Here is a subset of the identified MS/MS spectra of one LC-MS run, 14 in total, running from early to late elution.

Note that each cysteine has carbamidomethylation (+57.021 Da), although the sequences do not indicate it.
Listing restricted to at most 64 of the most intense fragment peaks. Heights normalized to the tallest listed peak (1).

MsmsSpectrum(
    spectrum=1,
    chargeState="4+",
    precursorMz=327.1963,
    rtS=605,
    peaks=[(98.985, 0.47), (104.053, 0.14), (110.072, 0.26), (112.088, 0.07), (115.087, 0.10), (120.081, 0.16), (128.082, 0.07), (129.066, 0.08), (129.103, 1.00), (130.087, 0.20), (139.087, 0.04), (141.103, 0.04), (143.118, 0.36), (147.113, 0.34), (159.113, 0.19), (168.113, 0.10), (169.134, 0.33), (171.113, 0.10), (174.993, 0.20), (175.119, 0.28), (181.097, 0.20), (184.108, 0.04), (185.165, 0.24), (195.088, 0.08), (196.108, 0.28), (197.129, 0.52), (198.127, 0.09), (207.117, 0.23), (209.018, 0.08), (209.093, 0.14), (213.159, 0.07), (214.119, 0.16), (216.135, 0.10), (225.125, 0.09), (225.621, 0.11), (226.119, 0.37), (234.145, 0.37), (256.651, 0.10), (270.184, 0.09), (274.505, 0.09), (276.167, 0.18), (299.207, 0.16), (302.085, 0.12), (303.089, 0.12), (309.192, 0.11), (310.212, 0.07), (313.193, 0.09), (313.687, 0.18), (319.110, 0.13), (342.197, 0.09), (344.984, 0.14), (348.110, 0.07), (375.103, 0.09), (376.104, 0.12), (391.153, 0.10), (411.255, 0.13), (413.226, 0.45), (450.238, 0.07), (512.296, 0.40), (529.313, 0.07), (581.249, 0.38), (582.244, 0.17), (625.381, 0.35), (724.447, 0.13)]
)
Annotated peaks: {"110.07": "Imm-H", "112.09": "Imm-R-17", "175.12": "y(1)", "207.12": "y(3)(2+)", "225.13": "b(2)-18", "256.65": "y(4)(2+)", "274.51": "y(7)(3+)", "276.17": "y(2)", "310.21": "PVI internal", "313.19": "y(5)(2+)", "411.26": "y(7)(2+)", "413.23": "y(3)", "512.30": "y(4)", "625.38": "y(5)", "724.45": "y(6)"}
ID: ELNKPVIVHTR (prob. 0.99)
Monoisotopic mass: 1304.7565 Da
Measured neutral mass: 1304.756 Da
Residues the ladder does not order: E1-K4

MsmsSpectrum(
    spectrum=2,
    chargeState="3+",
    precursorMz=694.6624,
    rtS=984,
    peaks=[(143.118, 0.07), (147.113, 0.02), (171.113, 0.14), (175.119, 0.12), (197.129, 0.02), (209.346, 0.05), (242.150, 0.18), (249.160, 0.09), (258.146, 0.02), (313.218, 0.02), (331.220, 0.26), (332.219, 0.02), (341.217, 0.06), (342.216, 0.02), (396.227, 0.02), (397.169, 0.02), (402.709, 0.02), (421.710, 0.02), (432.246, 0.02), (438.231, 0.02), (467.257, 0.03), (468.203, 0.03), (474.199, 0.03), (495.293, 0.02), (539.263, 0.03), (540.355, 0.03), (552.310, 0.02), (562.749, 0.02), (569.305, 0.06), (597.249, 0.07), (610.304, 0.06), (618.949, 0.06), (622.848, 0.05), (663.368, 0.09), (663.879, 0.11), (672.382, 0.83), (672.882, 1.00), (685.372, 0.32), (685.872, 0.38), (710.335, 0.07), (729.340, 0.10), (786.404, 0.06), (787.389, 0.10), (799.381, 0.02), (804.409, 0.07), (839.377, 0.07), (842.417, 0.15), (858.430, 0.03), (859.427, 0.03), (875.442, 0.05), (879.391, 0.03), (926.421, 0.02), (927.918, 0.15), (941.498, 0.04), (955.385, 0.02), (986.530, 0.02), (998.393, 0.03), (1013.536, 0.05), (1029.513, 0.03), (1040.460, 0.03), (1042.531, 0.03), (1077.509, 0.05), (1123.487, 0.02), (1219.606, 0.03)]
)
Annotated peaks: {"147.11": "y(1)", "258.15": "y(2)-18", "397.17": "b(4)", "421.71": "y(7)(2+)", "432.25": "y(4)", "468.20": "b(5)", "562.75": "b(11)-17(2+)", "569.31": "y(5)", "597.25": "b(6)", "710.34": "b(7)", "729.34": "y(6)", "799.38": "y(14)-17(2+)", "839.38": "b(8)", "842.42": "y(7)", "926.42": "b(9)", "941.50": "y(8)", "1040.46": "b(10)", "1042.53": "y(9)", "1123.49": "b(11)-18"}
ID: MGAHAEIESNTVICHGVEK (prob. 0.90)
Monoisotopic mass: 2080.9670 Da
Measured neutral mass: 2080.965 Da
Residues the ladder does not order: M1-H4, G16-E18

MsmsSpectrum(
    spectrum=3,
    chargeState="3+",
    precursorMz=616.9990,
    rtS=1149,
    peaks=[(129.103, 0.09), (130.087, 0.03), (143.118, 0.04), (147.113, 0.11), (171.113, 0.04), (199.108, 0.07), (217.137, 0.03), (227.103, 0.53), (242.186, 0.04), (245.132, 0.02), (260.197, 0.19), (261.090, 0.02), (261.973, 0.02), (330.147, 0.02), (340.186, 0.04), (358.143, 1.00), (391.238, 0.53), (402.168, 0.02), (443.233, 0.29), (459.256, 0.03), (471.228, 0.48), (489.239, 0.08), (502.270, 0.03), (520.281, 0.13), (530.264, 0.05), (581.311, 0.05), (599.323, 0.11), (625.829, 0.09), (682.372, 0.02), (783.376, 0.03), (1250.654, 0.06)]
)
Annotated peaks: {"143.12": "a(2)", "171.11": "b(2)", "625.83": "y(10)(2+)", "682.37": "y(11)(2+)", "783.38": "y(6)", "1250.65": "y(10)"}
ID: VAESVIPEIKHQDEVR (prob. 0.90)
Monoisotopic mass: 1847.9741 Da
Measured neutral mass: 1847.975 Da
Residues the ladder does not order: V1-A2, E3-V5, P7-K10, H11-R16

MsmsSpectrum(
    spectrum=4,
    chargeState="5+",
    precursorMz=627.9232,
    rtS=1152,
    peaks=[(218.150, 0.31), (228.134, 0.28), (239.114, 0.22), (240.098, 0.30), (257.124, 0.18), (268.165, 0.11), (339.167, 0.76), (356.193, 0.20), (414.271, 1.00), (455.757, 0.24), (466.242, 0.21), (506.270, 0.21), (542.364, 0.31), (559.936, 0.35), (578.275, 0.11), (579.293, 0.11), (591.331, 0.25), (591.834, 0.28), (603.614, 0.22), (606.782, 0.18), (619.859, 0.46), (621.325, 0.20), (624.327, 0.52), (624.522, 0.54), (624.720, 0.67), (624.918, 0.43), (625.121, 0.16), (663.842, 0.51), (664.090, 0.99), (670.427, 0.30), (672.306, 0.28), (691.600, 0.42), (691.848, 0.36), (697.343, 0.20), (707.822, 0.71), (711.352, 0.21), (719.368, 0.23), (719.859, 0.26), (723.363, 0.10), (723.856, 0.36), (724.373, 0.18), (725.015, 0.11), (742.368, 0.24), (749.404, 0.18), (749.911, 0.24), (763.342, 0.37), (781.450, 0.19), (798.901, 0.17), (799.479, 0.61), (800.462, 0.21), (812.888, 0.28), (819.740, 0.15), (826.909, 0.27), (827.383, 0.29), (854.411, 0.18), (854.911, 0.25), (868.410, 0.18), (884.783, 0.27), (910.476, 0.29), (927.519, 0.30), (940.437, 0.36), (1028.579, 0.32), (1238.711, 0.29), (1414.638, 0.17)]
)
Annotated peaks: {"218.15": "y(2)", "228.13": "b(2)", "257.12": "QQ internal", "268.17": "PVA internal", "339.17": "b(3)-17", "356.19": "b(3)", "414.27": "y(4)", "455.76": "y(8)-17(2+)", "466.24": "b(4)-18", "506.27": "y(9)-17(2+)", "542.36": "y(5)", "619.86": "y(11)(2+)", "624.33": "p-18(5+)", "624.52": "p-17(5+)", "624.72": "p-17(5+) isotope", "624.92": "p-17(5+) 2nd isotope", "625.12": "p-17(5+) 3rd isotope", "670.43": "y(6)", "742.37": "b(12)-18(2+)", "749.40": "y(14)(2+)", "749.91": "y(14)(2+) isotope", "781.45": "y(7)-18", "799.48": "y(7)", "884.78": "y(23)(3+)", "927.52": "y(8)", "940.44": "b(16)-18(2+)", "1028.58": "y(9)", "1238.71": "y(11)"}
ID: QVQQPVMDRYQQHGMAPLTQEQKPVAK (prob. 0.90)
Monoisotopic mass: 3134.5754 Da
Measured neutral mass: 3134.580 Da
Residues the ladder does not order: Q1-V2, P5-H13, G14-A16, P17-L18, P24-V25, A26-K27

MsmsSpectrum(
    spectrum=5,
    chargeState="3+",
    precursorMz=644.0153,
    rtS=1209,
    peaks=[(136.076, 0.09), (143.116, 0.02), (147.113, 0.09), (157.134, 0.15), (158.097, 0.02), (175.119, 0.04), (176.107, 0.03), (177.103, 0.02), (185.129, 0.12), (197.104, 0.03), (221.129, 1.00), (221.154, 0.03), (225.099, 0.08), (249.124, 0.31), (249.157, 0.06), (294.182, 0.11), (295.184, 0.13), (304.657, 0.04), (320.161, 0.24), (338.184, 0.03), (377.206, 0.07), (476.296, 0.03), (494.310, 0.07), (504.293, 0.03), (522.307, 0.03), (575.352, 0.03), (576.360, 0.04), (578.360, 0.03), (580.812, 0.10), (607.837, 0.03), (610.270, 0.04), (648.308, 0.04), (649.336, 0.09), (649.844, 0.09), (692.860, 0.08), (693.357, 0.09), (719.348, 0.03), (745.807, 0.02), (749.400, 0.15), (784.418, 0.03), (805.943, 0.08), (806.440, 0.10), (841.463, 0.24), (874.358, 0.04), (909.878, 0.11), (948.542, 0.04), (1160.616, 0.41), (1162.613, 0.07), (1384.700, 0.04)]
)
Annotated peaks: {"147.11": "y(1)", "157.13": "AI-28 internal", "185.13": "AI internal", "197.10": "SH-28 internal", "221.13": "a(2)", "225.10": "SH internal", "249.12": "b(2)", "320.16": "b(3)", "338.18": "y(6)-17(2+)", "377.21": "y(3)", "580.81": "y(11)(2+)", "649.34": "y(12)(2+)", "692.86": "y(13)(2+)", "693.36": "y(13)(2+) isotope", "749.40": "y(14)(2+)", "805.94": "y(15)(2+)", "806.44": "y(15)(2+) isotope", "841.46": "y(16)(2+)", "948.54": "y(9)", "1160.62": "y(11)", "1384.70": "y(13)"}
ID: TFAIISHPDAGKTTITEK (prob. 0.99)
Monoisotopic mass: 1929.0207 Da
Measured neutral mass: 1929.024 Da
Residues the ladder does not order: T1-F2, P8-D9, A10-I15, T16-E17

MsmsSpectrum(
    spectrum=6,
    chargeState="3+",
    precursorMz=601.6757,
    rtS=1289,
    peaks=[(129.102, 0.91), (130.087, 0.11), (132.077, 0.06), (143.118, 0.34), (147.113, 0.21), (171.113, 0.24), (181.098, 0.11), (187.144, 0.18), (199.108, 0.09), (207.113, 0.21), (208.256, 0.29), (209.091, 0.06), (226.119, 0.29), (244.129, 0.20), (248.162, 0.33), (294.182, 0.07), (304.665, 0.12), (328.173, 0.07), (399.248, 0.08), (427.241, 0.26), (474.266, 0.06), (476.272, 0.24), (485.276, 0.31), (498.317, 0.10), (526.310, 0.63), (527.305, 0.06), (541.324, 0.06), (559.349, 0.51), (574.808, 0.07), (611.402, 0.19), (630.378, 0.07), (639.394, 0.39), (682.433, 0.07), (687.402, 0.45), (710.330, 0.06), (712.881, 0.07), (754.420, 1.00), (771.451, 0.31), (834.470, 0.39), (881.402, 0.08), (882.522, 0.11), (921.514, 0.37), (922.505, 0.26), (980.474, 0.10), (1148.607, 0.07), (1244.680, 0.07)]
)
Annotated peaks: {"129.10": "y(1)-18", "130.09": "y(1)-17", "147.11": "y(1)", "171.11": "PT-28 internal", "181.10": "PT-18 internal", "199.11": "PT internal", "226.12": "GAP internal", "244.13": "DK internal", "248.16": "y(2)", "328.17": "b(3)", "399.25": "a(4)", "427.24": "b(4)", "476.27": "b(9)-18(2+)", "485.28": "b(9)(2+)", "498.32": "a(5)", "526.31": "b(5)", "541.32": "y(5)-18", "559.35": "y(5)", "611.40": "a(6)", "630.38": "y(6)", "639.39": "b(6)", "687.40": "y(7)", "712.88": "b(14)-18(2+)", "754.42": "b(7)", "834.47": "y(8)", "882.52": "b(8)", "921.51": "y(9)", "1244.68": "b(12)"}
ID: GRNVVLDKSFGAPTITK (prob. 0.99)
Monoisotopic mass: 1802.0050 Da
Measured neutral mass: 1802.005 Da
Residues the ladder does not order: G1-N3, P13-I15

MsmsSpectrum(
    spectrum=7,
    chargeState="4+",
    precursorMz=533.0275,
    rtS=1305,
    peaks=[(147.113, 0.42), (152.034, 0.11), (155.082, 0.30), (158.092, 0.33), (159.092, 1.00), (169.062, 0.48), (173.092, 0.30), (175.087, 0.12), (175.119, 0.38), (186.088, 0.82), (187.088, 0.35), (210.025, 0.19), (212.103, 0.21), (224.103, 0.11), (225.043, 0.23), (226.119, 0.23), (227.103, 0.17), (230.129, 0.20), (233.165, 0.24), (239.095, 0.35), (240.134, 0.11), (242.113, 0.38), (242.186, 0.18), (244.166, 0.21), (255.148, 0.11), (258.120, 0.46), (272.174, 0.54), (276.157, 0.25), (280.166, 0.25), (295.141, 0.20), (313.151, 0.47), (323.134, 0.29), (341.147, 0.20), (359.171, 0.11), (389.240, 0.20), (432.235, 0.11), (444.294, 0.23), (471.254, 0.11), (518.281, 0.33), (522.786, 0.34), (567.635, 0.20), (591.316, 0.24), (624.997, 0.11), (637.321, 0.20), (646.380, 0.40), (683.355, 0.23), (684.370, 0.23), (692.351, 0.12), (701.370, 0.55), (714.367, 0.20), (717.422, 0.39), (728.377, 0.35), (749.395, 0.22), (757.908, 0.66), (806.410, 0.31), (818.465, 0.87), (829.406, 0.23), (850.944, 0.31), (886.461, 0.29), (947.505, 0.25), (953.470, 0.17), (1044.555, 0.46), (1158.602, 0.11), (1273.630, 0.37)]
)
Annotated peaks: {"147.11": "y(1)", "155.08": "AT-18 internal", "158.09": "a(2)", "159.09": "Imm-W", "169.06": "b(2)-17", "173.09": "AT internal", "186.09": "b(2)", "212.10": "NP internal", "227.10": "PE internal", "242.19": "LK internal", "276.16": "y(2)", "341.15": "b(4)-17", "359.17": "TAW internal", "389.24": "y(3)", "518.28": "y(4)", "522.79": "y(9)(2+)", "567.64": "y(14)(3+)", "591.32": "y(15)(3+)", "625.00": "y(16)(3+)", "637.32": "y(11)(2+)", "646.38": "y(5)", "692.35": "y(12)-18(2+)", "701.37": "y(12)(2+)", "717.42": "y(6)", "728.38": "b(7)", "749.40": "y(13)-17(2+)", "757.91": "y(13)(2+)", "806.41": "b(15)(2+)", "818.47": "y(7)", "850.94": "y(14)(2+)", "886.46": "y(15)(2+)", "947.51": "y(8)", "1044.56": "y(9)", "1158.60": "y(10)", "1273.63": "y(11)"}
ID: ANATAWLKDNPETAKEIEK (prob. 0.99)
Monoisotopic mass: 2128.0800 Da
Measured neutral mass: 2128.081 Da
Residues the ladder does not order: A1-N2

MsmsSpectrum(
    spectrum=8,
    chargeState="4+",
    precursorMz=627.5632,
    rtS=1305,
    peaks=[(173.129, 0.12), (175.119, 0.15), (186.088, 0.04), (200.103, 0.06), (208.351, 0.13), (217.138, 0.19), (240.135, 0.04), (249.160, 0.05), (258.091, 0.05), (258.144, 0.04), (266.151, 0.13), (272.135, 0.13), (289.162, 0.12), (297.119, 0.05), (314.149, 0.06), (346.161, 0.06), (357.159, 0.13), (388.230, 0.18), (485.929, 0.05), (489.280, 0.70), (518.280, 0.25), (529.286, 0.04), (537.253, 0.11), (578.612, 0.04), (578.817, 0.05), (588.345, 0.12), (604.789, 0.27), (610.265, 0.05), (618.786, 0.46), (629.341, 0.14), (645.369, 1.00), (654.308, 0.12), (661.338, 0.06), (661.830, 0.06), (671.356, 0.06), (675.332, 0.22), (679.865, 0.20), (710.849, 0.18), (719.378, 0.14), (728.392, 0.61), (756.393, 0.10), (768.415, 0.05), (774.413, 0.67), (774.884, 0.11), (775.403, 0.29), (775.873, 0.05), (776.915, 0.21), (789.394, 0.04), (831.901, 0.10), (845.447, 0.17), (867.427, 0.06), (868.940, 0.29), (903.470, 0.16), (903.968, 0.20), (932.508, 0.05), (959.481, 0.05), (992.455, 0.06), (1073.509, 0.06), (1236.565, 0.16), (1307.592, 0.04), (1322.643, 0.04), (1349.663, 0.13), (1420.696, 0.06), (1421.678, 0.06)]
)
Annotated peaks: {"175.12": "y(1)", "186.09": "AN internal", "200.10": "AQ internal", "217.14": "a(2)", "240.14": "KE-18 internal", "258.14": "KE internal", "272.14": "y(2)-17", "289.16": "y(2)", "314.15": "AQN internal", "388.23": "y(3)", "489.28": "y(4)", "537.25": "b(9)(2+)", "578.61": "b(15)(3+)", "588.35": "y(5)", "610.27": "b(10)-17(2+)", "618.79": "b(10)(2+)", "645.37": "y(6)", "675.33": "b(11)(2+)", "710.85": "b(12)(2+)", "756.39": "y(7)-18", "774.41": "y(7)", "774.88": "b(13)(2+)", "831.90": "b(14)(2+)", "845.45": "y(8)", "867.43": "b(15)(2+)", "959.48": "b(8)", "1073.51": "b(9)", "1236.57": "b(10)", "1349.66": "b(11)", "1420.70": "b(12)"}
ID: LMKEDRDANYIAQNAEGVTVNR (prob. 0.99)
Monoisotopic mass: 2506.2234 Da
Measured neutral mass: 2506.224 Da
Residues the ladder does not order: L1-A8

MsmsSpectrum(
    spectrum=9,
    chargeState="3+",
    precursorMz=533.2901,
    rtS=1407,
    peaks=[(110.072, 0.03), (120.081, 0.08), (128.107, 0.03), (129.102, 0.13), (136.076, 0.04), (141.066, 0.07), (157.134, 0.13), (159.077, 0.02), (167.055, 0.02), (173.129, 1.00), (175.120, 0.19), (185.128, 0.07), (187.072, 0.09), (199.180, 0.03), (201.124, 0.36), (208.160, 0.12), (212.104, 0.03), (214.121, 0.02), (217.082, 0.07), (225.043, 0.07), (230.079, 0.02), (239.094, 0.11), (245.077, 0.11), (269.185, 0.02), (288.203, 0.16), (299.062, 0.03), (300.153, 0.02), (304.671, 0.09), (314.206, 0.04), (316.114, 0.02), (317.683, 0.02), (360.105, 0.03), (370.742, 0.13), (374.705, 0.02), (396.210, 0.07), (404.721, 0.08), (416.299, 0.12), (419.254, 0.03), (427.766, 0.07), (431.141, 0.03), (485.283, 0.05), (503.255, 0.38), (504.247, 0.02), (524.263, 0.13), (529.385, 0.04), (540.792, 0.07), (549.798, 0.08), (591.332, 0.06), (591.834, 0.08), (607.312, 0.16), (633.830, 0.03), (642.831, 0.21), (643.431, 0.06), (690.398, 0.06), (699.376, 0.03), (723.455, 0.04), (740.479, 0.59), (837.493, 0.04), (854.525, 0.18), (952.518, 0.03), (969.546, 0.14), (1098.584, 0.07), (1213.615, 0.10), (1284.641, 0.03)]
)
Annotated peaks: {"157.13": "IA-28 internal", "159.08": "AD-28 internal", "173.13": "a(2)", "175.12": "y(1)", "185.13": "IA internal", "187.07": "AD internal", "201.12": "b(2)", "212.10": "NP internal", "217.08": "DE-28 internal", "230.08": "DN internal", "245.08": "DE internal", "288.20": "y(2)", "314.21": "b(3)", "316.11": "ADE internal", "360.11": "DED internal", "370.74": "y(6)(2+)", "416.30": "y(3)", "419.25": "y(7)-17(2+)", "427.77": "y(7)(2+)", "431.14": "ADED internal", "485.28": "y(8)(2+)", "529.39": "y(4)", "540.79": "y(9)-18(2+)", "549.80": "y(9)(2+)", "607.31": "y(10)(2+)", "633.83": "y(11)-18(2+)", "642.83": "y(11)(2+)", "643.43": "y(5)", "699.38": "y(12)(2+)", "723.46": "y(6)-17", "740.48": "y(6)", "837.49": "y(7)-17", "854.53": "y(7)", "952.52": "y(8)-17", "969.55": "y(8)", "1098.58": "y(9)", "1213.62": "y(10)", "1284.64": "y(11)"}
ID: SLIADEDNPNLKLR (prob. 0.99)
Monoisotopic mass: 1596.8471 Da
Measured neutral mass: 1596.848 Da
Residues the ladder does not order: S1-L2

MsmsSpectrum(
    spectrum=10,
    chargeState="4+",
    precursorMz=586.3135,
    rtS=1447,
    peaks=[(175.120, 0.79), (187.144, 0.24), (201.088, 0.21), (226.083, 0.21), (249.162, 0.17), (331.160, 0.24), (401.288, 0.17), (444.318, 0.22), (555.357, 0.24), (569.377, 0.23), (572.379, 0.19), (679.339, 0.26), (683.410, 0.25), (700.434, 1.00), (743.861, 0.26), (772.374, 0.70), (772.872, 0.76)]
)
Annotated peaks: {"187.14": "y(3)(2+)", "331.16": "b(3)", "444.32": "y(4)", "572.38": "y(5)", "679.34": "b(13)(2+)", "683.41": "y(6)-17", "700.43": "y(6)", "743.86": "b(14)(2+)", "772.37": "b(15)(2+)", "772.87": "b(15)(2+) isotope"}
ID: KSDNPSITRDVSGEGVQQALLK (prob. 0.90)
Monoisotopic mass: 2341.2238 Da
Measured neutral mass: 2341.225 Da
Residues the ladder does not order: K1-D3, N4-G13, L20-K22

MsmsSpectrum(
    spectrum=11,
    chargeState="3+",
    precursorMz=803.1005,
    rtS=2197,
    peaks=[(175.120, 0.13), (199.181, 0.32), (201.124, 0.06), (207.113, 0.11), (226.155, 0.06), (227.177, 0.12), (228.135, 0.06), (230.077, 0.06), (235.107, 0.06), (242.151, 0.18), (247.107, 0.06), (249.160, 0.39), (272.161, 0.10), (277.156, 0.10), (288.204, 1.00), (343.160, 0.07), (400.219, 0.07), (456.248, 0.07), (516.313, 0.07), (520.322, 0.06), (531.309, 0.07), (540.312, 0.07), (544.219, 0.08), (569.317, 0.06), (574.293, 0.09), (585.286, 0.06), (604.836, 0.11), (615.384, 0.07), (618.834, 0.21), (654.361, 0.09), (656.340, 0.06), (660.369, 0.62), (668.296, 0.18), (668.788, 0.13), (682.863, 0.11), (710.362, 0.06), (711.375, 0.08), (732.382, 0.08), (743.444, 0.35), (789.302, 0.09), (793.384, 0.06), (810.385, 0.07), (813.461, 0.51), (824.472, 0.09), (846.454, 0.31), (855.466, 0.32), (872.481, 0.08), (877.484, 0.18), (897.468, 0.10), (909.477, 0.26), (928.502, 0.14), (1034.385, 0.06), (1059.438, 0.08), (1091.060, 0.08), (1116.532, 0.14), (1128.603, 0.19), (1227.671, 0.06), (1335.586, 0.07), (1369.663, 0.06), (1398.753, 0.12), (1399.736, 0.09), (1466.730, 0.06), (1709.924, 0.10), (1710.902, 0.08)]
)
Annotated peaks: {"199.18": "a(2)", "227.18": "b(2)", "228.14": "LGG internal", "230.08": "GGD internal", "272.16": "TLG internal", "343.16": "LGGD internal", "456.25": "b(5)", "813.46": "y(7)", "846.45": "y(16)-18(2+)", "855.47": "y(16)(2+)", "928.50": "y(8)", "1091.06": "y(21)(2+)", "1128.60": "y(10)", "1227.67": "y(11)", "1398.75": "y(13)", "1709.92": "y(16)"}
ID: ILGGDLEPTLGNVSLDPNERIGK (prob. 0.90)
Monoisotopic mass: 2406.2755 Da
Measured neutral mass: 2406.280 Da
Residues the ladder does not order: G3-D5, L6-E7, P8-L10, G11-N12, S14-L15, P17-K23

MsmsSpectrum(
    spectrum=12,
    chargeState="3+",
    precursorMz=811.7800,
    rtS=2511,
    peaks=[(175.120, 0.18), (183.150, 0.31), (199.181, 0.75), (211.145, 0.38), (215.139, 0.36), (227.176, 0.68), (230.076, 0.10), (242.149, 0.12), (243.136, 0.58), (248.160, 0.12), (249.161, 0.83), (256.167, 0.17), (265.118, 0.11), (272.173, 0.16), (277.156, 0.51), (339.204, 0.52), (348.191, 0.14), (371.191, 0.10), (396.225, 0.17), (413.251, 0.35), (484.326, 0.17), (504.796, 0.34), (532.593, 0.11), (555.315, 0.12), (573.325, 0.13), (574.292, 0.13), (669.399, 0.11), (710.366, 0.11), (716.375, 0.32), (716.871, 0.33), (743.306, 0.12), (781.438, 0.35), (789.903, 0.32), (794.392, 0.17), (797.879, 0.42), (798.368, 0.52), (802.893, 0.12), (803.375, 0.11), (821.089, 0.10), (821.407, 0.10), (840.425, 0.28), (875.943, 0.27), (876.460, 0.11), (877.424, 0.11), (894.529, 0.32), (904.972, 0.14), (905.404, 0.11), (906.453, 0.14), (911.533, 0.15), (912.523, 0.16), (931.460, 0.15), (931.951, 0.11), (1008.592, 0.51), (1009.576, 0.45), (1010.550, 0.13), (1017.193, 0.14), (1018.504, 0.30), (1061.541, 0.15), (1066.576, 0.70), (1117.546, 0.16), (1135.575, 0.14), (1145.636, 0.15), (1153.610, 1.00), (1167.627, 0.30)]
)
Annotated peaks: {"248.16": "y(2)", "256.17": "b(3)", "371.19": "LEQ internal", "781.44": "y(6)", "894.53": "y(7)", "1009.58": "y(8)", "1066.58": "y(9)", "1153.61": "y(10)", "1167.63": "b(11)"}
ID: AALEQLKGLENLSGDLYEKITK (prob. 0.90)
Monoisotopic mass: 2432.3163 Da
Measured neutral mass: 2432.318 Da
Residues the ladder does not order: A1-L3, E4-N11, Y17-I20, T21-K22

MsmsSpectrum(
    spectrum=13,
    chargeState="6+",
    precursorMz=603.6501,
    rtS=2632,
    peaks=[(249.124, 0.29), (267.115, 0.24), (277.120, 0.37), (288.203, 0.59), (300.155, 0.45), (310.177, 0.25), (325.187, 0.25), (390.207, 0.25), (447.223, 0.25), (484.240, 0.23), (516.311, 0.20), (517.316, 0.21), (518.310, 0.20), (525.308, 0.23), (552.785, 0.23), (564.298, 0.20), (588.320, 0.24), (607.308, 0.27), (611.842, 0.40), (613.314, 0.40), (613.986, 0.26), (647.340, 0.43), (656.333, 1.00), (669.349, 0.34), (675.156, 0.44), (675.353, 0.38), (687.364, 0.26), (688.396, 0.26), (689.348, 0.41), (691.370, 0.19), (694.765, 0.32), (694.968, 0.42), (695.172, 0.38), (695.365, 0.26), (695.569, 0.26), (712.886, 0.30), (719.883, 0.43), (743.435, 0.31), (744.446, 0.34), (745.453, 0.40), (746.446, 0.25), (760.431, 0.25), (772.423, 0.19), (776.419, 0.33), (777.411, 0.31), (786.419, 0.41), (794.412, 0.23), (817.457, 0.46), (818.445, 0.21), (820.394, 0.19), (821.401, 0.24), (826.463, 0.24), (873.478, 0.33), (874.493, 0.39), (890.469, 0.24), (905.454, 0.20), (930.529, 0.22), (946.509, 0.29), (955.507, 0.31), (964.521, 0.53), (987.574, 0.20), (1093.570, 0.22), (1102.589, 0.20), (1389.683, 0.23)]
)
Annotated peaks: {"310.18": "y(2)", "484.24": "y(4)", "552.79": "b(9)(2+)", "611.84": "y(10)(2+)", "613.31": "b(16)(3+)", "656.33": "b(17)(3+)", "669.35": "y(11)(2+)", "687.36": "b(12)(2+)", "689.35": "b(18)(3+)", "719.88": "y(12)(2+)", "776.42": "y(13)(2+)", "777.41": "b(14)-18(2+)", "786.42": "b(14)(2+)", "817.46": "y(14)-17(2+)", "890.47": "y(15)(2+)", "964.52": "b(25)(3+)"}
ID: FVDRGERPFVLGPTHEEVITDLIRNELSSYK (prob. 0.90)
Monoisotopic mass: 3615.8685 Da
Measured neutral mass: 3615.857 Da
Residues the ladder does not order: F1-F9, V10-G12, P13-T14, H15-E16, L22-N25, E26-L27, Y30-K31

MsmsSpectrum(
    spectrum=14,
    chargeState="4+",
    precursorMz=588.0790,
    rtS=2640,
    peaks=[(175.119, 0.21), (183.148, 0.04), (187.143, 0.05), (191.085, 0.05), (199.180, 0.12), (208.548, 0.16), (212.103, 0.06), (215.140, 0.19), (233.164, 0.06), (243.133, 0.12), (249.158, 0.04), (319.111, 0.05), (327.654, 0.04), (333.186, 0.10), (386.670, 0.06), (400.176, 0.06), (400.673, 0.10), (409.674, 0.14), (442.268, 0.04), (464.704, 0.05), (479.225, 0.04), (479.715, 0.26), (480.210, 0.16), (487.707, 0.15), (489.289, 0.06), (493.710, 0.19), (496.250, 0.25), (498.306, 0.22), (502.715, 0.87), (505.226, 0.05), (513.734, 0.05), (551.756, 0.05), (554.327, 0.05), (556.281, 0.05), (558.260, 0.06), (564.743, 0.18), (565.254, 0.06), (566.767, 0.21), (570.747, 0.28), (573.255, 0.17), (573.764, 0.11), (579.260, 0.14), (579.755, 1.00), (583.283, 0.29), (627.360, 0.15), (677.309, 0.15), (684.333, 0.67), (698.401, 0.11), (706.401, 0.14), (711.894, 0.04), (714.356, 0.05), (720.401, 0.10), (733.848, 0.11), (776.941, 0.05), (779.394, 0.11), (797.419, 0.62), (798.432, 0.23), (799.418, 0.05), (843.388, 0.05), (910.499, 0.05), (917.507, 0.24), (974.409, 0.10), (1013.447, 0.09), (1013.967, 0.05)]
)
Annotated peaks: {"175.12": "y(1)", "333.19": "y(3)", "479.23": "y(4)-17", "496.25": "y(4)", "498.31": "b(4)", "554.33": "b(10)-18(2+)", "583.28": "y(5)", "627.36": "b(11)(2+)", "684.33": "y(6)", "711.89": "b(12)-17(2+)", "720.40": "b(12)(2+)", "776.94": "b(13)(2+)", "779.39": "y(7)-18", "797.42": "y(7)", "798.43": "b(7)", "910.50": "y(8)", "917.51": "y(16)-18(2+)"}
ID: RDIIKDGILTQWLLTSYSAR (prob. 0.99)
Monoisotopic mass: 2348.2852 Da
Measured neutral mass: 2348.287 Da
Residues the ladder does not order: R1-I4, K5-G7, I8-Q11, S18-A19

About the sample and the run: The peptides come from proteins digested with trypsin. Fragmentation was carried out by HCD, with Q Exactive as the instrument.